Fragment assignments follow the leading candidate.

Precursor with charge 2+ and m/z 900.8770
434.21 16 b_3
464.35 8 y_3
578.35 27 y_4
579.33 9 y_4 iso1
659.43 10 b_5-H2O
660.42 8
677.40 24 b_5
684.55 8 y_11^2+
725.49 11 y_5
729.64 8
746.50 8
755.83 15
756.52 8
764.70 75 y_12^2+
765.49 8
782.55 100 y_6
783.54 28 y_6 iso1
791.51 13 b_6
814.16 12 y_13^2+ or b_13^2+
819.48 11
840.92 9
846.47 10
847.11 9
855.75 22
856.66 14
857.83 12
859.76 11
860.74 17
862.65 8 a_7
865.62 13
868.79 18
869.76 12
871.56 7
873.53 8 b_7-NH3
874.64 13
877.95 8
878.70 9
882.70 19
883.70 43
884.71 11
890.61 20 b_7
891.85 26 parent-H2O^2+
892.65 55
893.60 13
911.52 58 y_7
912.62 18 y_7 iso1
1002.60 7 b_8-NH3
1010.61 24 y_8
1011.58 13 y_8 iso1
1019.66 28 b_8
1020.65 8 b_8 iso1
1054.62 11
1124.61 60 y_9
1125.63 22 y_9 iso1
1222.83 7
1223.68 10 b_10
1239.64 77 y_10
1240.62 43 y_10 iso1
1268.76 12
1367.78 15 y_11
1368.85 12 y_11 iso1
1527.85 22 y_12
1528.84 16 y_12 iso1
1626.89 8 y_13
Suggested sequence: C[Propionamide]VC[Carbamidomethyl]KDNVEGFNC[Carbamidomethyl]ER (prob. 0.75); or other (prob. 0.25)
Precursor neutral mass: 1799.739 Da

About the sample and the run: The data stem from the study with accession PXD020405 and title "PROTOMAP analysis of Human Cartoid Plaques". Biological source: Homo sapiens. For digestion, trypsin was used. Fragmentation mode: CID. Expect fragment mass errors of up to 0.5 m/z.